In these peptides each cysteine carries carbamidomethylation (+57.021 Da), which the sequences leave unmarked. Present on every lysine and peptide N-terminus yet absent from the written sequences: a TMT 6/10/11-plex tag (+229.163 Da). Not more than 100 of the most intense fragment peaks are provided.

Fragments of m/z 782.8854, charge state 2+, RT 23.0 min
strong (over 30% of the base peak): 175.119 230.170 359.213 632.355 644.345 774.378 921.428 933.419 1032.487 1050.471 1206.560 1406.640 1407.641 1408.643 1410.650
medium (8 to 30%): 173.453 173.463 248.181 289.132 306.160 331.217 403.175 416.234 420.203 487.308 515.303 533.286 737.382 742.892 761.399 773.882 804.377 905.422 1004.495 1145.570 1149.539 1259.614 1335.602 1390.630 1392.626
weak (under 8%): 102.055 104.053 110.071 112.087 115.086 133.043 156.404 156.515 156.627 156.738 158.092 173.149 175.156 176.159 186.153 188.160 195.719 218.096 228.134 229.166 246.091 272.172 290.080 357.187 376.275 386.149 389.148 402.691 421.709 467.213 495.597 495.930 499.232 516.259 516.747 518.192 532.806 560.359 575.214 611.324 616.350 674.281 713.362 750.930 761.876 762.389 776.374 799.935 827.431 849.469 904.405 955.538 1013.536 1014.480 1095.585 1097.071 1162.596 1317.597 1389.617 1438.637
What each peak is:
E immonium: 102.055
M immonium: 104.053
R-NH3 immonium: 112.087
C(cam) immonium: 133.043
y1-NH3: 158.092
y1: 175.119
internal-NM-CO: 218.096
internal-IN: 228.134
cleaved tag: 230.170
internal-NM: 246.091
y2-NH3: 289.132
internal-EC: 290.080
y2: 306.160
a1: 331.217
b1: 359.213
internal-VEC: 389.148
y3-NH3: 403.175
b2: 416.234
y3: 420.203
a3: 487.308
b3: 515.303
y4-NH3: 516.259
internal-VECE: 518.192
y4: 533.286
a4: 616.350
y5: 632.355
b4: 644.345
y6: 761.399
prec-H2O++: 773.882
prec-NH3++: 774.378
b5: 804.377
y7-NH3: 904.405
a6: 905.422
y7: 921.428
b6: 933.419
a7: 1004.495
b7-H2O: 1014.480
b7: 1032.487
y8: 1050.471
b8: 1145.570
y9: 1149.539
y10: 1206.560
b9: 1259.614
Best match: EGVECEVINMR
ID confidence: confident
Modifications: only the fixed ones; Chemical formula: C61[13C]4H110N17[15N]O22S2; From protein: Pyruvate dehydrogenase E1 component subunit beta, mitochondrial (PDHB, P11177); Species: Homo sapiens; Precursor neutral mass: 1563.756 Da; Order taken from the database: none

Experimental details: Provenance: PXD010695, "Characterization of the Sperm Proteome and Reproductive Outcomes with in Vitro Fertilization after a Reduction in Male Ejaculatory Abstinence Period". Organism(s): Homo sapiens. The sample: material: sperm from semen; clinical group: normal. The enzyme used for digestion was trypsin. These are HCD spectra acquired on Orbitrap Fusion.